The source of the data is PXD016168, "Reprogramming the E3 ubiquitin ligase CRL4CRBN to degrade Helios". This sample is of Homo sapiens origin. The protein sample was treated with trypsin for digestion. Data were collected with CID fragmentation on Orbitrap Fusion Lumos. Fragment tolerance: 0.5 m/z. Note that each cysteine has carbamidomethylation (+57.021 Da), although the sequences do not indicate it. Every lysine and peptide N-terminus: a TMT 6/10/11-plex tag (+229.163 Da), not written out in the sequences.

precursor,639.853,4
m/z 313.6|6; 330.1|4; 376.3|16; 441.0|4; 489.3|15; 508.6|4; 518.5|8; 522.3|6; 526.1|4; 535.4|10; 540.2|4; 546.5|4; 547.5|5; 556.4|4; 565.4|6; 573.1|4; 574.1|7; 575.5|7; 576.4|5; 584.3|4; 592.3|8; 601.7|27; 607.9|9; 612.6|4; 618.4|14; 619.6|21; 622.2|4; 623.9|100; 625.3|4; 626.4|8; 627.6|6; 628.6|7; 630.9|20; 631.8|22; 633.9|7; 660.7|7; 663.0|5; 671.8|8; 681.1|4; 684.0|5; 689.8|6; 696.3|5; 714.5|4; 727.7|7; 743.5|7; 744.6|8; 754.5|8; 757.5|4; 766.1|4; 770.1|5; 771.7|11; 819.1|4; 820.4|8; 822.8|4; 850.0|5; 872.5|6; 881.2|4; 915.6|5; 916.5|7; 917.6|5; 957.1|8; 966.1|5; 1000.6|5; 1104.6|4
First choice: QLIGLYTM[Oxidation]AHNPNMTHLK (99%)
Monoisotopic mass: 2555.3758 Da
Share of listed intensity explained: 23%
Cleavages seen: 9 of 17
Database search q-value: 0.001
Protein match: Protein zwilch homolog (ZWILCH, Q9H900)
Species: Homo sapiens
Measured neutral mass: 2555.383 Da
Stretches of unproven order: Q1-I3, G4-L5, Y6-T7, M8-N11, P12-N13
Matched peaks: 376.3 is y1 +K | 489.3 is y2 +L | 626.4 is y3 +H | 535.4 is y7++ | 770.1 is y11++ | 601.7 is y13+++ +YT | 584.3 is b3 +QLI | 754.5 is b5 +GL | 744.6 is b11++ | 850.0 is b13++ +PN | 915.6 is b14++ +M | 966.1 is b15++ +T | 957.1 is b15-H2O++ | 556.4 is a3